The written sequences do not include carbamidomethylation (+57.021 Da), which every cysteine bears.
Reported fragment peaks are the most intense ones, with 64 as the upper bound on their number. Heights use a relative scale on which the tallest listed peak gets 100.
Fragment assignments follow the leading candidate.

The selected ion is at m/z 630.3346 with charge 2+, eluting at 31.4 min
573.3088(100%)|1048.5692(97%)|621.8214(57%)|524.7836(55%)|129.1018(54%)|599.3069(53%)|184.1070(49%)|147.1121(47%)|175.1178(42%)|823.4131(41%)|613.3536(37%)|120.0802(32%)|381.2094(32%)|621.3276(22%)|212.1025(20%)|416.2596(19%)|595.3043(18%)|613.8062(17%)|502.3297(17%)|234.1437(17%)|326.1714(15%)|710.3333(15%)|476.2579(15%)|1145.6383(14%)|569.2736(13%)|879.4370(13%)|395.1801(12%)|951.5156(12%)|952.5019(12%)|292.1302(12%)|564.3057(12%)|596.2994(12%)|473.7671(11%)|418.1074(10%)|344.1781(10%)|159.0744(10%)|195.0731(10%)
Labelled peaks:
- y_10++, 573.3088
- y_9, 1048.5692
- precursor-NH3++, 621.8214
- y_9++, 524.7836
- y_1-H2O, 129.1018
- a_2, 184.1070
- y_1, 147.1121
- y_7, 823.4131
- immonium F, 120.0802
- y_3, 381.2094
- precursor-H2O++, 621.3276
- b_2, 212.1025
- y_5, 595.3043
- y_2, 234.1437
- y_6, 710.3333
- y_8++, 476.2579
- y_8, 951.5156
- b_3-NH3, 292.1302
- y_10-H2O++, 564.3057
- b_2-NH3, 195.0731
Peptide: NPPKIDVDFSK 0.99
Elemental formula: C57H90N14O18 | Calculated monoisotopic mass: 1258.6558 Da | Explained intensity: 69% | Backbone bonds with an ion: 9 of 10 | Protein: Eukaryotic translation initiation factor 5 (C37C3.2, Q22918) | Location: 142-152 | Stretches of unproven order: V7-D8

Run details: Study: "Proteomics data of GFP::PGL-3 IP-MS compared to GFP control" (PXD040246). Sample: Caenorhabditis elegans. Sample conditions: material: embryos; treatment: heat stress (26 °C); extract: GFP-Trap immunoprecipitation. Digestion of the proteins employed trypsin. Acquisition: HCD on Orbitrap Exploris 480.